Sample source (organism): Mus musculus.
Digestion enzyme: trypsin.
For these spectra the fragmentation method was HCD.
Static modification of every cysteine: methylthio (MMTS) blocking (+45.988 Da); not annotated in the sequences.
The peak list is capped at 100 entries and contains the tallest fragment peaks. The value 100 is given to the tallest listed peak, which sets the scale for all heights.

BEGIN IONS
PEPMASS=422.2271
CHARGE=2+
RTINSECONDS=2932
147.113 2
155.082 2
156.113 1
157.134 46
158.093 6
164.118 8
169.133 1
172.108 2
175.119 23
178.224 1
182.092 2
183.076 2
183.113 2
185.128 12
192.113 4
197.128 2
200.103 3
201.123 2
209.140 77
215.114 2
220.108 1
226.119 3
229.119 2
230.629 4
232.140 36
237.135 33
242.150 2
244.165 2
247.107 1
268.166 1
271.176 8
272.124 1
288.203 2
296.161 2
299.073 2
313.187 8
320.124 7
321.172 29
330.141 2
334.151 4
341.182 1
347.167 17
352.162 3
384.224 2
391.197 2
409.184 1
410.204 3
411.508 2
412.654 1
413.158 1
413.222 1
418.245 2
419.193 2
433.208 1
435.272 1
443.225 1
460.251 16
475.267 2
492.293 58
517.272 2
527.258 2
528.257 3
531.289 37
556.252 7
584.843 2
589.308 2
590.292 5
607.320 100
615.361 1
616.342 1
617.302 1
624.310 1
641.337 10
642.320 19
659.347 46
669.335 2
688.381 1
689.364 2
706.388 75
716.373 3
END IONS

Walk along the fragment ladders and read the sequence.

The uncharged mass of the precursor at m/z 422.2271 (2+) is 842.440 Da.

The y ions, taken from the C-terminus, build up from water plus a proton (19.018):
y1 175.119: +156.101 = R
y2 288.203: +113.084 = L/I
y3 435.272: +147.069 = F
y4 492.293: +57.021 = G
y5 607.320: +115.027 = D
y6 706.388: +99.068 = V
What is left from the last y ion to MH+: 137.06 = H

b ions: N-terminus first, starting mass one proton (1.007):
b2 237.135: +236.128 = possibly H + V
b3 352.162: +115.027 = D
b4 409.184: +57.022 = G
b5 556.252: +147.068 = F
b6 669.335: +113.083 = L/I
Spacing between the final b ion and MH+ minus water: 156.10 = R

The matched peptide is HVDGFLR, calculated mass 842.440 Da. These steps cannot tell L from I.

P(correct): 99%
Annotation: 158.09 is y1-NH3, 175.12 is y1, 209.14 is a2, 237.14 is b2, 271.18 is y2-NH3, 272.12 is internal VDG, 288.20 is y2, 320.12 is internal DGF, 334.15 is b3-H2O, 352.16 is b3, 409.18 is b4, 413.22 is prec-H2O^2, 418.25 is y3-NH3, 419.19 is internal VDGF, 433.21 is internal DGFL, 435.27 is y3, 475.27 is y4-NH3, 492.29 is y4, 528.26 is a5, 556.25 is b5, 589.31 is y5-H2O, 590.29 is y5-NH3, 607.32 is y5, 641.34 is a6, 669.34 is b6, 688.38 is y6-H2O, 689.36 is y6-NH3, 706.39 is y6